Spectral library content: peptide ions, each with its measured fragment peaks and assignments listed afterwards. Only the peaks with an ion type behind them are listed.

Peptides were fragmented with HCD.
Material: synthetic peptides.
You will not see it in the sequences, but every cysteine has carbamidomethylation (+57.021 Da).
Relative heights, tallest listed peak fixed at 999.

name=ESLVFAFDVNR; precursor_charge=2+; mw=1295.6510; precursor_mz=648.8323
120.081: 17 "immonium F"; 175.119: 11 "y1"; 185.165: 25 "internal-LV-CO"; 189.087: 16 "a2"
199.071: 56 "b2-H2O"; 201.123: 17 "internal-SL"; 213.159: 27 "internal-LV"; 217.081: 57 "b2"
219.112: 11 "internal-FA"; 247.143: 16 "internal-VF"; 289.162: 27 "y2"; 300.191: 18 "internal-SLV"
312.155: 244 "b3-H2O"; 330.165: 250 "b3"; 388.229: 51 "y3"; 401.239: 91 "a4"
411.223: 141 "b4-H2O"; 429.233: 125 "b4"; 434.719: 33 "y7(2+)"; 484.254: 20 "y8(2+)"
503.257: 99 "y4"; 548.308: 25 "a5"; 558.292: 67 "b5-H2O"; 576.302: 28 "b5"
629.328: 45 "b6-H2O"; 639.830: 14 "prec-H2O(2+)"; 721.362: 427 "y6"; 851.409: 19 "y7-NH3"
868.430: 999 "y7"; 967.499: 263 "y8"; 1080.582: 35 "y9"
$$$$
Certainty: very high

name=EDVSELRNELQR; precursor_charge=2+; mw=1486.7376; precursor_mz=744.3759
101.070: 95 "immonium Q"; 102.054: 124 "a1"; 112.087: 105 "immonium R-NH3"; 158.091: 86 "y1-NH3"
175.119: 770 "y1"; 187.107: 120 "internal-VS"; 217.081: 156 "a2"; 227.066: 136 "b2-H2O"
242.151: 78 "internal-LQ"; 245.077: 482 "b2"; 303.176: 82 "y2"; 344.142: 78 "b3"
408.227: 78 "y6(2+)"; 413.165: 104 "b4-H2O"; 416.260: 175 "y3"; 464.766: 321 "y7(2+)"
545.303: 129 "y4"; 613.328: 145 "y10-H2O(2+)"; 622.339: 999 "y10(2+)"; 659.344: 267 "y5"
679.863: 100 "y11(2+)"; 735.365: 264 "prec-H2O(2+)"; 735.871: 420 "prec-NH3(2+)"; 798.415: 160 "y6-NH3"
829.413: 102 "b7"; 911.504: 197 "y7-NH3"; 1040.536: 90 "y8-NH3"; 1044.498: 92 "a9"
1072.495: 164 "b9"; 1127.577: 274 "y9-NH3"
$$$$
Certainty: very high

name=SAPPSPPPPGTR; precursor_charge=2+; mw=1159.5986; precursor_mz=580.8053
131.081: 39 "a2"; 155.081: 27 "internal-PG"; 157.096: 87 "internal-PS-CO"; 158.092: 27 "y1-NH3"
159.076: 52 "b2"; 167.081: 45 "internal-PS-H2O"; 167.117: 62 "internal-PP-CO"; 169.097: 27 "internal-AP"
175.119: 131 "y1"; 185.092: 149 "internal-PS"; 195.112: 157 "internal-PP"; 256.128: 24 "b3"
264.133: 65 "internal-PPS-H2O"; 282.144: 362 "internal-PPS"; 312.677: 182 "y6(2+)"; 361.203: 990 "y7(2+)"
379.199: 32 "internal-PPSP"; 395.714: 28 "y8-H2O(2+)"; 404.718: 60 "y8(2+)"; 430.240: 29 "y4"
453.244: 142 "y9(2+)"; 501.772: 999 "y10(2+)"; 510.267: 38 "y5-NH3"; 527.294: 207 "y5"
607.314: 29 "y6-NH3"; 624.346: 383 "y6"; 704.367: 49 "y7-NH3"; 721.400: 719 "y7"
808.429: 322 "y8"; 905.483: 597 "y9"; 1002.528: 40 "y10"
$$$$
Certainty: very high